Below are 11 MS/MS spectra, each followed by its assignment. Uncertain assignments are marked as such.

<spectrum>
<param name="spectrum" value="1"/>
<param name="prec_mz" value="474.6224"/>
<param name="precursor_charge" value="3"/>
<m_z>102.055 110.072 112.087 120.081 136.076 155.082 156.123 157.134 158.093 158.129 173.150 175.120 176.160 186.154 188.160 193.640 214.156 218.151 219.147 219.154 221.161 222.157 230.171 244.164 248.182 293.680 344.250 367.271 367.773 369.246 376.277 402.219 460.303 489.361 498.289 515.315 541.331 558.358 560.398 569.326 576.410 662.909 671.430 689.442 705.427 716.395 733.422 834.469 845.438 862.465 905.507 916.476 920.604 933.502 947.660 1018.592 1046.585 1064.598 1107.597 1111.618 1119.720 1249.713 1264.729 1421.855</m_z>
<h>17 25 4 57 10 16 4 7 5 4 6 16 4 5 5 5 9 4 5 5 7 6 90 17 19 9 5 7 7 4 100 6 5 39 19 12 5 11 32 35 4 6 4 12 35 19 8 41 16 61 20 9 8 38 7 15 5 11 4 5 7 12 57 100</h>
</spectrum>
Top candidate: [TMT6plex]-REAFEAIK[TMT6plex]
Probability correct: 0.99
Chemical formula: C59[13C]8H110N14[15N]2O17; Intensity explained: 71%; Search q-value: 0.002; Order not fixed by the main ion series: none
Matched peaks:
| m/z | ion |
|---|---|
| 1421.86 | precursor+ |
| 376.28 | y1+ |
| 230.17 | tag ion |
| 862.47 | b5+ |
| 120.08 | imm. F |
| 834.47 | a5+ |
| 489.36 | y2+ |
| 933.50 | b6+ |
| 705.43 | a4+ |
| 569.33 | b3-NH3+ |
| 560.40 | y3+ |
| 905.51 | a6+ |
| 498.29 | b2-NH3+ |
| 716.40 | b4-NH3+ |
| 102.06 | imm. E |
| 845.44 | b5-NH3+ |
| 1018.59 | a7+ |
| 689.44 | y4+ |
| 515.32 | b2+ |
| 558.36 | a3+ |
| 916.48 | b6-NH3+ |
| 293.68 | b3++ |
| 733.42 | b4+ |
| 193.64 | b1++ |
| 1046.59 | b7+ |
| 112.09 | imm. R-NH3 |
| 671.43 | y4-H2O+ |

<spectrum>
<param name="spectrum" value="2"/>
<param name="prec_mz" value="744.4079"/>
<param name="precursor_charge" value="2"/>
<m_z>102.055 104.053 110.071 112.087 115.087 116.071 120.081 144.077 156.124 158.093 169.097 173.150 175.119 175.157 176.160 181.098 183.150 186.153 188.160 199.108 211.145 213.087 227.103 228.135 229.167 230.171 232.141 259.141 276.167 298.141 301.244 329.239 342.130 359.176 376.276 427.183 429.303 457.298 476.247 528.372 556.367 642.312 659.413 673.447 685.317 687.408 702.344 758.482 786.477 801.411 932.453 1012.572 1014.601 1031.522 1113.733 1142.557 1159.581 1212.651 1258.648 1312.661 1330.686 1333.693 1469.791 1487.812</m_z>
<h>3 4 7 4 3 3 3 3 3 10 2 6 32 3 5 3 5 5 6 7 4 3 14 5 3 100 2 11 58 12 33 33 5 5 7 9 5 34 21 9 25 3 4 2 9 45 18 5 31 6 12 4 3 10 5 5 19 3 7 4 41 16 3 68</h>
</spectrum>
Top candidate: [TMT6plex]-VQVMVPEAETR
Probability correct: 0.99
Chemical formula: C61[13C]4H111N16[15N]O20S; Intensity explained: 80%; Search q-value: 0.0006; Order not fixed by the main ion series: P6-E7, A8-E9
Matched peaks:
| m/z | ion |
|---|---|
| 230.17 | tag ion |
| 1487.81 | precursor+ |
| 276.17 | y2+ |
| 687.41 | b4+ |
| 457.30 | b2+ |
| 329.24 | b1+ |
| 301.24 | a1+ |
| 175.12 | y1+ |
| 786.48 | b5+ |
| 556.37 | b3+ |
| 476.25 | y4+ |
| 1159.58 | y10+ |
| 702.34 | y6+ |
| 227.10 | PE internal |
| 932.45 | y8+ |
| 298.14 | PEA internal |
| 259.14 | y2-NH3+ |
| 1031.52 | y9+ |
| 158.09 | y1-NH3+ |
| 685.32 | y6-NH3+ |
| 427.18 | PEAE internal |
| 528.37 | a3+ |
| 199.11 | PE-CO internal |
| 801.41 | y7+ |
| 429.30 | a2+ |
| 359.18 | QVM internal |
| 1142.56 | y10-NH3+ |
| 758.48 | a5+ |
| 228.14 | QV internal |
| 112.09 | imm. R-NH3 |
| 1012.57 | b7+ |
| 104.05 | imm. M |
| 659.41 | a4+ |
| 102.06 | imm. E |
| 1212.65 | b9+ |

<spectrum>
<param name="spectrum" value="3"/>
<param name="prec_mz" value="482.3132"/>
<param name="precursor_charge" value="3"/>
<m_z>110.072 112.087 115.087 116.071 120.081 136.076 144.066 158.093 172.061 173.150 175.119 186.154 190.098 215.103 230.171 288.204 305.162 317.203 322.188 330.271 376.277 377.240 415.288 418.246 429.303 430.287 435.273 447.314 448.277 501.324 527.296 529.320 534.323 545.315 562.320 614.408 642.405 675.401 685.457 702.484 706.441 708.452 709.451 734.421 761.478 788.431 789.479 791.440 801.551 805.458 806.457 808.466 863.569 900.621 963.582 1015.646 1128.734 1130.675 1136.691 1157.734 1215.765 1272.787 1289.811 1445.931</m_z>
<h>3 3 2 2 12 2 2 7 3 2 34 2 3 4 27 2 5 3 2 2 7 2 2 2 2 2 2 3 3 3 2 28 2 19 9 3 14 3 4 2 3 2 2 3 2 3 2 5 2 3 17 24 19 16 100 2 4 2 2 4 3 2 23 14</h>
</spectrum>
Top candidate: [TMT6plex]-SLDVVGK[TMT6plex]IR
Probability correct: 0.99
Chemical formula: C59[13C]8H119N15[15N]2O17; Intensity explained: 26%; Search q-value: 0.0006; Order not fixed by the main ion series: G6-K7
Matched peaks:
| m/z | ion |
|---|---|
| 175.12 | y1+ |
| 230.17 | tag ion |
| 545.32 | b3+ |
| 900.62 | y6+ |
| 158.09 | y1-NH3+ |
| 1128.73 | y8+ |
| 1157.73 | b7+ |
| 685.46 | y4-NH3+ |
| 112.09 | imm. R-NH3 |
| 317.20 | b1+ |
| 801.55 | y5+ |
| 702.48 | y4+ |
| 1015.65 | y7+ |
| 430.29 | b2+ |
| 288.20 | y2+ |

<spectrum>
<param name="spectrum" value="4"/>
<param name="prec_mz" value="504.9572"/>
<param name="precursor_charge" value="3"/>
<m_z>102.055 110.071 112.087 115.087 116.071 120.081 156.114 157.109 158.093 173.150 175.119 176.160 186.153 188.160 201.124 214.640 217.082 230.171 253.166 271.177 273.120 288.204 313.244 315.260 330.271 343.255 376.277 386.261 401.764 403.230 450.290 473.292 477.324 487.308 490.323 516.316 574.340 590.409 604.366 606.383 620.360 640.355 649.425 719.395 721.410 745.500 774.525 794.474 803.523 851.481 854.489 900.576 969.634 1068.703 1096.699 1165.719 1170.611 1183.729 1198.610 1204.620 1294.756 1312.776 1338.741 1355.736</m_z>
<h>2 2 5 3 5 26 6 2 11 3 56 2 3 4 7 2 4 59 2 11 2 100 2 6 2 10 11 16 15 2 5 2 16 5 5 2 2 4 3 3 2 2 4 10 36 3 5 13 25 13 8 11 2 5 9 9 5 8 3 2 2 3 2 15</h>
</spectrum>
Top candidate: [TMT6plex]-IFNDFK[TMT6plex]DR
Probability correct: 0.98
Chemical formula: C64[13C]8H111N15[15N]2O18; Intensity explained: 34%; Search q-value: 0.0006; Order not fixed by the main ion series: F5-D7
Matched peaks:
| m/z | ion |
|---|---|
| 230.17 | tag ion |
| 175.12 | y1+ |
| 120.08 | imm. F |
| 794.47 | y4+ |
| 158.09 | y1-NH3+ |
| 343.26 | b1+ |
| 719.40 | b4+ |
| 315.26 | a1+ |
| 490.32 | b2+ |
| 112.09 | imm. R-NH3 |
| 1170.61 | y7+ |
| 604.37 | b3+ |
| 1338.74 | b7+ |
| 620.36 | DFK[TMT6plex] internal |
| 273.12 | y2-NH3+ |
| 157.11 | y1-H2O+ |

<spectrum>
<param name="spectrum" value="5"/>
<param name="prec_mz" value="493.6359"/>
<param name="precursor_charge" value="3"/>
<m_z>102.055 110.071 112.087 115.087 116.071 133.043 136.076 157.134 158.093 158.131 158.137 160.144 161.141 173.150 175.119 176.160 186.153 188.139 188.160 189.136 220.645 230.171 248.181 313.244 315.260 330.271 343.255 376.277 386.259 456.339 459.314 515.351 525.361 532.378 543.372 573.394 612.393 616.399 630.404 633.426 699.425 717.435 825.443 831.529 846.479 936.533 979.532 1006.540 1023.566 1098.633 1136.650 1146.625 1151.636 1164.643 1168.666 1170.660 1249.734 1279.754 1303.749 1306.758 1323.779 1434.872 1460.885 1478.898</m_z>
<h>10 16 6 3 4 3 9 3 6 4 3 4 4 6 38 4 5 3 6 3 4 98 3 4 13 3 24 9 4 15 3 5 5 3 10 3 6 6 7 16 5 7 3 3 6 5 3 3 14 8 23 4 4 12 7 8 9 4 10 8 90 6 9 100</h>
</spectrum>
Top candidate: [TMT6plex]-LLSSSETK[TMT6plex]R
Probability correct: 0.99
Chemical formula: C58[13C]8H117N15[15N]2O20; Intensity explained: 59%; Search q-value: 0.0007; Order not fixed by the main ion series: none
Matched peaks:
| m/z | ion |
|---|---|
| 1478.90 | precursor+ |
| 230.17 | tag ion |
| 175.12 | y1+ |
| 343.26 | b1+ |
| 1136.65 | y8+ |
| 633.43 | y3+ |
| 456.34 | b2+ |
| 1023.57 | y7+ |
| 315.26 | a1+ |
| 543.37 | b3+ |
| 102.06 | imm. E |
| 630.40 | b4+ |
| 717.44 | b5+ |
| 158.09 | y1-NH3+ |
| 616.40 | y3-NH3+ |
| 846.48 | b6+ |
| 112.09 | imm. R-NH3 |
| 612.39 | b4-H2O+ |
| 515.35 | y2-NH3+ |
| 936.53 | y6+ |
| 525.36 | b3-H2O+ |
| 699.43 | b5-H2O+ |
| 1006.54 | y7-NH3+ |
| 532.38 | y2+ |

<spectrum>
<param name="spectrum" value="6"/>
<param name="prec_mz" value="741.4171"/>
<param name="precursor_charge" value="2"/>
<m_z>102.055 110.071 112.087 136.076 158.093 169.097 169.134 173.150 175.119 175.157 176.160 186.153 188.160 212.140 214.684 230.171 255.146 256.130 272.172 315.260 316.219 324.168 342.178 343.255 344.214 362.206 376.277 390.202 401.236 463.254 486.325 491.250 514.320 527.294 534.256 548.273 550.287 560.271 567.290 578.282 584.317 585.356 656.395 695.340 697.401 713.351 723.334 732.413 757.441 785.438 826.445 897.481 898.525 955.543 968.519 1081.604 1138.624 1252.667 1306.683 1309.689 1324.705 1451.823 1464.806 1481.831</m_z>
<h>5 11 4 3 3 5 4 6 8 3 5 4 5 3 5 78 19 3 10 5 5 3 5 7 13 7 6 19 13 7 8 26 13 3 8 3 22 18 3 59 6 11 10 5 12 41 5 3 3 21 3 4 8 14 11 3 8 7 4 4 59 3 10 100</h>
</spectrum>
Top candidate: [TMT6plex]-NGLAAELGPASPR
Probability correct: 0.99
Chemical formula: C61[13C]4H109N18[15N]O20; Intensity explained: 52%; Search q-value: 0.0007; Order not fixed by the main ion series: P9-S11
Matched peaks:
| m/z | ion |
|---|---|
| 1481.83 | precursor+ |
| 230.17 | tag ion |
| 785.44 | b6+ |
| 255.15 | y2-NH3+ |
| 955.54 | b8+ |
| 344.21 | b1+ |
| 514.32 | b3+ |
| 401.24 | b2+ |
| 697.40 | y7+ |
| 585.36 | b4+ |
| 968.52 | y10+ |
| 272.17 | y2+ |
| 656.40 | b5+ |
| 898.53 | b7+ |
| 1138.62 | y12+ |
| 175.12 | y1+ |
| 486.33 | a3+ |
| 584.32 | y6+ |
| 316.22 | a1+ |
| 342.18 | y3-NH3+ |
| 102.06 | imm. E |
| 897.48 | y9+ |
| 112.09 | imm. R-NH3 |
| 757.44 | a6+ |
| 732.41 | precursor-H2O++ |
| 1081.60 | y11+ |
| 256.13 | PAS internal |
| 567.29 | y6-NH3+ |
| 527.29 | y5+ |
| 158.09 | y1-NH3+ |
| 826.45 | y8+ |

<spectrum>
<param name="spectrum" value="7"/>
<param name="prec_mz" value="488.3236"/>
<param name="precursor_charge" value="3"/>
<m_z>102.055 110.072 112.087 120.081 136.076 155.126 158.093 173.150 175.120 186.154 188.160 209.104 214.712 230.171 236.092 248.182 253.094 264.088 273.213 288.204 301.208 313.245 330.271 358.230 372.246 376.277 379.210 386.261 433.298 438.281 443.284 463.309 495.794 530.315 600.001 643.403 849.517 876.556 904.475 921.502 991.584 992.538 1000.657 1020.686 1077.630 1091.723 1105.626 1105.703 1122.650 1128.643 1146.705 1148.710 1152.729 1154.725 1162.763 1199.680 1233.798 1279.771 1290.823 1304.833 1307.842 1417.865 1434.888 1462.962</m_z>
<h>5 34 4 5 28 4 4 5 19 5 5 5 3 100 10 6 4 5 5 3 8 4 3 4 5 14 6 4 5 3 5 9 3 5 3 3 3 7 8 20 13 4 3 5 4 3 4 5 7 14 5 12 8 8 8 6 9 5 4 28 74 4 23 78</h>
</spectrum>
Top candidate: [TMT6plex]-AAASLK[TMT6plex]SK[TMT6plex]
Probability correct: 0.90
Chemical formula: C57[13C]12H122N13[15N]3O17; Intensity explained: 35%; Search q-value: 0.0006; Order not fixed by the main ion series: none
Matched peaks:
| m/z | ion |
|---|---|
| 230.17 | tag ion |
| 1462.96 | precursor+ |
| 376.28 | y1+ |
| 463.31 | y2+ |
| 1162.76 | y7+ |
| 301.21 | b1+ |
| 443.28 | b3+ |
| 1020.69 | y5+ |
| 372.25 | b2+ |
| 273.21 | a1+ |
| 530.32 | b4+ |
| 643.40 | b5+ |
| 1000.66 | b6+ |
| 1091.72 | y6+ |

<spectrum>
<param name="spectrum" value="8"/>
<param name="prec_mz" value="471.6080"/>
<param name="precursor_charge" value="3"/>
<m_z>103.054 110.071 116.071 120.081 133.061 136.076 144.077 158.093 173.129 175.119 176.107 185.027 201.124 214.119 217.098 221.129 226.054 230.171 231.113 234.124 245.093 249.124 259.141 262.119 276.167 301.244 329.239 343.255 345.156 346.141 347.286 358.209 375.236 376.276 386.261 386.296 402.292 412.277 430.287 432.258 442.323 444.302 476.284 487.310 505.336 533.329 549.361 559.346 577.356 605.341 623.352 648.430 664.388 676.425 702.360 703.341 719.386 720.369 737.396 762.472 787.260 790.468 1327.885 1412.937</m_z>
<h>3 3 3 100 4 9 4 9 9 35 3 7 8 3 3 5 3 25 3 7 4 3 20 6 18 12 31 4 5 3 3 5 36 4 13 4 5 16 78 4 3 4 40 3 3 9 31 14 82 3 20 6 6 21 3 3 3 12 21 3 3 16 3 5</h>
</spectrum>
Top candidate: [TMT6plex]-VTFVNFTVTR
Probability correct: 0.99
Chemical formula: C63[13C]4H106N15[15N]O17; Intensity explained: 85%; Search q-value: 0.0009; Order not fixed by the main ion series: none
Matched peaks:
| m/z | ion |
|---|---|
| 120.08 | imm. F |
| 577.36 | b3+ |
| 430.29 | b2+ |
| 476.28 | y4+ |
| 375.24 | y3+ |
| 175.12 | y1+ |
| 329.24 | b1+ |
| 549.36 | a3+ |
| 230.17 | tag ion |
| 737.40 | y6+ |
| 676.43 | b4+ |
| 259.14 | y2-NH3+ |
| 623.35 | y5+ |
| 276.17 | y2+ |
| 790.47 | b5+ |
| 412.28 | b2-H2O+ |
| 559.35 | b3-H2O+ |
| 301.24 | a1+ |
| 720.37 | y6-NH3+ |
| 173.13 | TV-CO internal |
| 158.09 | y1-NH3+ |
| 201.12 | TV internal |
| 234.12 | NF-CO internal |
| 262.12 | NF internal |
| 648.43 | a4+ |
| 358.21 | y3-NH3+ |
| 402.29 | a2+ |
| 221.13 | TF-CO internal |
| 249.12 | TF internal |
| 231.11 | TF-H2O internal |
| 762.47 | a5+ |
| 214.12 | VN internal |
| 719.39 | y6-H2O+ |
| 605.34 | y5-H2O+ |

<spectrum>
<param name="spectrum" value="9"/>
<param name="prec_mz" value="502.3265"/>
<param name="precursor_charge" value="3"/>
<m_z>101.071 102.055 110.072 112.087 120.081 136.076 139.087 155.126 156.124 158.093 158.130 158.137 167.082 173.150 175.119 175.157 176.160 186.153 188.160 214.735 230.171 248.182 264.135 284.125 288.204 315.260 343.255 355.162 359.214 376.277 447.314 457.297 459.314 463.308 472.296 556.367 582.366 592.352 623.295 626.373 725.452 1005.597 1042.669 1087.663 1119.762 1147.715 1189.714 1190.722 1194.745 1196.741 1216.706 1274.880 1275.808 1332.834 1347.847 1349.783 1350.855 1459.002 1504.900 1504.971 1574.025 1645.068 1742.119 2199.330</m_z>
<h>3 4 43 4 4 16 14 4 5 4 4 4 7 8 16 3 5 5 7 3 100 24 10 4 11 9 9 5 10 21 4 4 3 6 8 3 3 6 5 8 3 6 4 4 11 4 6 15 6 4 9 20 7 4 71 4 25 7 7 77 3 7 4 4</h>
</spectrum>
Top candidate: [TMT6plex]-INVK[TMT6plex]ESK[TMT6plex]
Probability correct: 0.45
Competing matches: [TMT6plex]-LNVK[TMT6plex]ESK[TMT6plex] (prob. 0.45)
The I/L forms fit the peaks equally well.
Matched peaks for the first candidate:
| m/z | ion |
|---|---|
| 230.17 | tag ion |
| 1504.97 | precursor+ |
| 376.28 | y1+ |
| 315.26 | a1+ |
| 343.26 | b1+ |
| 463.31 | y2+ |
| 592.35 | y3+ |
| 102.06 | imm. E |
| 1042.67 | b5+ |
| 457.30 | b2+ |
| 556.37 | b3+ |

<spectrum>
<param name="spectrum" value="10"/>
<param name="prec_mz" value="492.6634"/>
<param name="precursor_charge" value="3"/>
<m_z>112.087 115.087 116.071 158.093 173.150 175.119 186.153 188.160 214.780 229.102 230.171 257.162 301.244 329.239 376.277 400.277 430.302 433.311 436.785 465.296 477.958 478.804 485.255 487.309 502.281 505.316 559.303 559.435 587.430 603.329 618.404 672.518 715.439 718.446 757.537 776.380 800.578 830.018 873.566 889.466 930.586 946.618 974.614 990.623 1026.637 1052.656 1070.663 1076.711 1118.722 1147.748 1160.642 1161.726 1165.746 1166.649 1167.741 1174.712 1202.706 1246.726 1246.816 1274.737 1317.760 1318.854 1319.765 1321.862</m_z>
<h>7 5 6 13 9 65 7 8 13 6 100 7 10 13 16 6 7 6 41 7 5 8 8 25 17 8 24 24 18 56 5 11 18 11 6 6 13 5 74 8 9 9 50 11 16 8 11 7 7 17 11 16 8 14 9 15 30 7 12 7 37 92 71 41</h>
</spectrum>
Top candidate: [TMT6plex]-VATK[TMT6plex]IEK[TMT6plex]
Probability correct: 0.90
Chemical formula: C59[13C]12H125N12[15N]3O17; Intensity explained: 17%; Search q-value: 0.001; Order not fixed by the main ion series: T3-K4
Matched peaks:
| m/z | ion |
|---|---|
| 230.17 | tag ion |
| 487.31 | y2-H2O+ |
| 1147.75 | y6+ |
| 376.28 | y1+ |
| 329.24 | b1+ |
| 301.24 | a1+ |
| 505.32 | y2+ |
| 1076.71 | y5+ |
| 400.28 | b2+ |
| 618.40 | y3+ |

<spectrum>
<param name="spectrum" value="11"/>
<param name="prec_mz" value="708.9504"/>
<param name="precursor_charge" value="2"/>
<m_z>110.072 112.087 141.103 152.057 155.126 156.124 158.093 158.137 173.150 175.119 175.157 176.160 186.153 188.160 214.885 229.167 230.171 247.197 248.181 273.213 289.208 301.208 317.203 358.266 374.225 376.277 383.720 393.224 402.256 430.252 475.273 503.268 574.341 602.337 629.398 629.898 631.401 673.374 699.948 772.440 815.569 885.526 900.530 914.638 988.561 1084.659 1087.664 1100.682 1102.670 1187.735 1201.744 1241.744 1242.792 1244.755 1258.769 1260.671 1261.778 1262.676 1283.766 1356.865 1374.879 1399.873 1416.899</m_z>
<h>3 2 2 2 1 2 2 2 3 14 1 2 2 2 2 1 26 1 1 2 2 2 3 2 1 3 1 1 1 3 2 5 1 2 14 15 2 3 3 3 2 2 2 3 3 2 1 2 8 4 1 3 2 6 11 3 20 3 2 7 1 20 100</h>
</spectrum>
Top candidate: [TMT6plex]-SGEVAVLK[TMT6plex]R
Probability correct: 0.90
Chemical formula: C57[13C]8H115N15[15N]2O17; Intensity explained: 51%; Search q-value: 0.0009; Order not fixed by the main ion series: none
Matched peaks:
| m/z | ion |
|---|---|
| 1416.90 | precursor+ |
| 230.17 | tag ion |
| 175.12 | y1+ |
| 503.27 | b3+ |
| 914.64 | y6+ |
| 673.37 | b5+ |
| 317.20 | b1+ |
| 772.44 | b6+ |
| 699.95 | precursor-H2O++ |
| 602.34 | b4+ |
| 1242.79 | b8+ |
| 885.53 | b7+ |
| 289.21 | a1+ |
| 815.57 | y5+ |
| 475.27 | a3+ |
| 112.09 | imm. R-NH3 |
| 158.09 | y1-NH3+ |
| 374.23 | b2+ |
| 574.34 | a4+ |

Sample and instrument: Sample from Homo sapiens. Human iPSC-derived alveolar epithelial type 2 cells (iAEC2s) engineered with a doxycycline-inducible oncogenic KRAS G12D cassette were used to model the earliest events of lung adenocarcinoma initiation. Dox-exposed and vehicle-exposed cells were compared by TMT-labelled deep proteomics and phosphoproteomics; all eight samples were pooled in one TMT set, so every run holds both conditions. Digest: trypsin. Note that the instrument was Q Exactive HF-X. Note that fragments of known charge are reported as if singly charged.